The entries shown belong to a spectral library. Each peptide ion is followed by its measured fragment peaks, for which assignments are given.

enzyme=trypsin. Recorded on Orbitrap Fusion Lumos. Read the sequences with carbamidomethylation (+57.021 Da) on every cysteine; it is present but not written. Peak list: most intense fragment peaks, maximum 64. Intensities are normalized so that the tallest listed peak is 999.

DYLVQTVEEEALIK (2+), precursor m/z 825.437
101.071 27 Imm-Q
105.210 28
105.896 23
106.336 23
112.223 24
114.664 26
120.080 118
129.102 70 y1-H2O
130.085 61 y1-NH3
136.075 48 Imm-Y
147.112 141 y1
172.165 39
178.212 136
185.165 51
221.128 71
228.134 46 int VQ
229.094 51
230.113 48 int QT
242.185 43 y2-H2O
249.124 67
251.102 694 a2
260.196 62 y2
279.097 999 b2
299.408 42
302.108 38
373.281 64 y3
392.180 487 b3
444.320 87 y4
459.180 49
469.164 43
491.250 44 b4
572.255 44
573.353 91 y5
641.277 56
659.289 47
702.401 79 y6
710.930 48
770.318 50
772.371 43
831.446 188 y7
882.422 52
930.509 136 y8
971.576 49
1031.556 260 y9
1141.642 54
1142.600 247 y10-NH3
1159.625 280 y10
1258.675 127 y11
1323.730 46
Match confidence: 0.99

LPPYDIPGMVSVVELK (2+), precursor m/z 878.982
126.054 48
129.102 84 y1-H2O
130.085 51 y1-NH3
136.075 43 Imm-Y
147.113 110 y1
183.149 326 a2
211.144 203 b2
229.118 27 int DI
233.126 78 int PY-CO
260.197 164 y2
261.123 36 int PY
286.122 79 int PGM
357.194 42
358.176 91 int PPY
371.227 77 y3-H2O
376.149 402 int PYD
385.191 163 int PGMV
389.237 69 y3
415.215 37 int SVVE
454.208 103
461.237 82
472.220 62 int PGMVS
473.202 581 int PPYD
488.308 127 y4
489.233 94 int PYDI
529.254 36
543.299 30
553.279 116
558.290 120 a5
569.779 58
571.287 123 int PGMVSV
586.285 375 b5
587.377 46 y5
652.348 31
670.360 112
671.373 145 a6
674.410 155 y6
699.370 96 b6
700.357 43
740.359 36
773.479 47 y7
781.392 44
799.400 200
871.403 68
873.420 36
912.480 82
961.537 38 y9
970.473 97
1039.486 202
1040.517 28
1041.535 29
1057.495 72
1058.590 999 y10
1156.557 98
1171.687 91 y11
1172.666 44
1255.631 34
1286.696 58 y12
1287.662 46
1384.678 42
1385.653 33
1449.767 61 y13
1546.821 318 y14
1643.867 691 y15
Match confidence: 0.99

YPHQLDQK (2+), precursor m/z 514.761
101.070 30 Imm-Q
110.071 205 Imm-H
129.102 296 y1-H2O
130.086 114 y1-NH3
136.075 229 Imm-Y
147.113 172 y1
155.092 51
166.060 36
173.128 241
175.118 65
201.123 51
207.123 26 int PH-CO
233.127 98 a2
235.118 132 int PH
239.150 56
240.134 103
242.149 25 int QL
249.098 51
257.160 266 y2-H2O
258.144 480 y2-NH3
261.123 92 b2
266.124 206 int HQ
272.170 35
275.171 261 y2
339.167 26
357.176 90 int QLD
361.197 49
363.176 40 int PHQ
367.187 44
376.188 45 y6-NH3²⁺
379.208 42 int HQL
380.170 82 b3-H2O
389.693 29
390.198 50 y3
398.183 72 b3
424.716 26 y7-NH3²⁺
440.186 22
459.198 52
467.224 30
494.235 573 int HQLD
497.317 40
498.228 26
498.301 28
503.282 129 y4
511.260 35
526.240 27 b4
553.274 21
591.289 172 int PHQLD
613.332 76 y5-H2O
614.315 134 y5-NH3
622.295 60 b5-NH3
623.286 32
631.339 170 y5
640.306 34
719.337 58
727.373 47
736.339 77 b6-H2O
751.366 24 y6-NH3
754.351 136 b6
768.399 999 y6
828.421 184
865.451 485 y7
1010.508 84
1028.501 562
Match confidence: 0.99